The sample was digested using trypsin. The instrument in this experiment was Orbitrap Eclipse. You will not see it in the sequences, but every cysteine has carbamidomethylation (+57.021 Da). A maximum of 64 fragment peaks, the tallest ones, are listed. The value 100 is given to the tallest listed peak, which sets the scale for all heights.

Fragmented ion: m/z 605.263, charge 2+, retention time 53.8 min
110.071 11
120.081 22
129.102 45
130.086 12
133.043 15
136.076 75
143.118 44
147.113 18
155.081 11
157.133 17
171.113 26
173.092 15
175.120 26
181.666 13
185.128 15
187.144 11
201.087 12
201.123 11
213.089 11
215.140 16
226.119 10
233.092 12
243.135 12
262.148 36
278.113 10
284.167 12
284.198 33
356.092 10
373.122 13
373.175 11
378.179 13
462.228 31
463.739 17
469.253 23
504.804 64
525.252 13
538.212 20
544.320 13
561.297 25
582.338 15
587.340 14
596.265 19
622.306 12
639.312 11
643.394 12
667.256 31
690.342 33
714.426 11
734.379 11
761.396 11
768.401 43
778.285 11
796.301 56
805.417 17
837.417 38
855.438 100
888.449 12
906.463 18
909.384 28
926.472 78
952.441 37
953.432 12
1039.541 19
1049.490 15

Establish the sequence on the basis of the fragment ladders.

The neutral mass is 1208.511 Da for the 2+ precursor at m/z 605.263.

Beginning at water plus a proton (19.018), read the y ions from the C-terminus:
y1 175.120: +156.102 = R
y2 262.148: +87.028 = S
y4 462.228: +200.080 = a mass that would fit A + E
y5 561.297: +99.069 = V
y6 690.342: +129.045 = E
y7 837.417: +147.075 = F
y8 952.441: +115.024 = D
y9 1049.490: +97.049 = P
Last y ion to MH+: 160.03 = C(+57.02)

The steps fix CPDFEV[gap 200.080]SR, where a mass stands for residues that they leave open.

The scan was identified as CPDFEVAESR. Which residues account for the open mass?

200.080 = AE (calculated 200.080)
Calculated mass 1208.513 Da; observed 1208.511 Da.

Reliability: secure
Labelled peaks: F immonium 120.08, a1 133.04, y1 175.12, y2 262.15, b3 373.12, y4 462.23, y9^2 525.25, y5 561.30, p-H2O^2 596.27, y6 690.34, y7 837.42, y8 952.44, y9 1049.49
Probably co-isolated: LAKEYEATLEECCAK/3 at m/z 605.62, with y1 147.11, b2 185.13, y3 378.18, y4 538.21, y5 667.26, b6 734.38, y6 796.30, b8 906.46, y7 909.38